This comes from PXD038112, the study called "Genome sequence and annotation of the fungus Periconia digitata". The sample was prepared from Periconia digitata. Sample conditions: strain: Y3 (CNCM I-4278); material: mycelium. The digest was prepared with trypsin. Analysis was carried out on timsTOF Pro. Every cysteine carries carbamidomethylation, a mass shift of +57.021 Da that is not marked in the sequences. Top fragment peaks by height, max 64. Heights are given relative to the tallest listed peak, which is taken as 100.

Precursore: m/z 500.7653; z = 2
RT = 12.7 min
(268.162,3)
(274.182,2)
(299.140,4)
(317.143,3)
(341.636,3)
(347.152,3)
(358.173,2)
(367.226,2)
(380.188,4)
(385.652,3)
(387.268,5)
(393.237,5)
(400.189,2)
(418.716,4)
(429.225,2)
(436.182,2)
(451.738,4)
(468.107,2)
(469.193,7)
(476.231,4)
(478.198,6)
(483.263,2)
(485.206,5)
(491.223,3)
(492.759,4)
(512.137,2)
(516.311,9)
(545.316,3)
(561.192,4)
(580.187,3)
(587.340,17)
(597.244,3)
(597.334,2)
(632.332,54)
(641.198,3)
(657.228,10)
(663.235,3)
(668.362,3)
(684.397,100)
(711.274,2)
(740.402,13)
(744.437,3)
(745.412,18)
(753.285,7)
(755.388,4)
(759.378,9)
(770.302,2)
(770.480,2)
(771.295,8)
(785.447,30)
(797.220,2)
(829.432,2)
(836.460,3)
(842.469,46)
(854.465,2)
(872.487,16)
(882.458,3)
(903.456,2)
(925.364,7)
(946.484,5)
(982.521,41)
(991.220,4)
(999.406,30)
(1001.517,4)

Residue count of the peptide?
9 residues long.

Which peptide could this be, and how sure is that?
QSTPAEIVR [99%]

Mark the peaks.
684.397: y_6, 785.447: y_7, 587.340: y_5, 872.487: y_8, 516.311: y_4, 387.268: y_3, 317.143: b_3, 597.244: b_6-NH3, 274.182: y_2, 854.465: y_8-H2O

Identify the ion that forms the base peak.
That peak, m/z 684.397, is y_6: the last 6 residues (PAEIVR), charge 1+.

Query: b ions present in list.
b3.

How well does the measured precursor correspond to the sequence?
The calculated m/z is 500.7747, so the error is -18.8 ppm.

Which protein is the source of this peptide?
Eukaryotic translation initiation factor 3 subunit A (TIF32, A0A9W4UKF9), residues 549 to 557.